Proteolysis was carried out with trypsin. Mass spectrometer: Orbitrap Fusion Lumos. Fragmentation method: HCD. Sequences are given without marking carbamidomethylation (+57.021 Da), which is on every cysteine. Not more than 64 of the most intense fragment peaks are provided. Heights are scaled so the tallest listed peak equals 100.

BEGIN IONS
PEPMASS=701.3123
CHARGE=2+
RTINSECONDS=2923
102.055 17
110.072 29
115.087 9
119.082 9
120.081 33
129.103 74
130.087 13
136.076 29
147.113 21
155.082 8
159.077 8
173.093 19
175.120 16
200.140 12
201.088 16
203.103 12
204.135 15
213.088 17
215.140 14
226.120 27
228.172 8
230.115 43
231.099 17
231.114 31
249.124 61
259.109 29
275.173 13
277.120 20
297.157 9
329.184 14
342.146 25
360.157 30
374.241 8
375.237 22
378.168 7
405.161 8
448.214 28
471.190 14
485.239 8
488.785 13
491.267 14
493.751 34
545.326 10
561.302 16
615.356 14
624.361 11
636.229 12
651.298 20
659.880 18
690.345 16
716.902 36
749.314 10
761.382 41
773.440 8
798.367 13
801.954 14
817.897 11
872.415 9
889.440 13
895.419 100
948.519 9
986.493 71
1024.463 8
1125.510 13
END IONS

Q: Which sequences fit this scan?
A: EFTEPFCCALK (almost certain)

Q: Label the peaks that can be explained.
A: 102.06 -> a1 | 120.08 -> imm. F | 129.10 -> y1-H2O | 130.09 -> y1-NH3 | 147.11 -> y1 | 249.12 -> a2 | 259.11 -> b2-H2O | 277.12 -> b2 | 360.16 -> b3-H2O | 378.17 -> b3 | 405.16 -> internal PFC | 448.21 -> y7++ | 491.27 -> y4 | 636.23 -> internal PFCCA | 651.30 -> y5 | 749.31 -> internal PFCCAL | 798.37 -> y6 | 895.42 -> y7 | 1024.46 -> y8 | 1125.51 -> y9

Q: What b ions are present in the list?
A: b2 and b3.

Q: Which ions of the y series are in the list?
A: y1, y4, y5, y6, y7, y8 and y9.

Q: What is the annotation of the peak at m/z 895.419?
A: m/z: 895.419 | Ion: y7 | Description: the last 7 residues (PFCCALK), charge 1+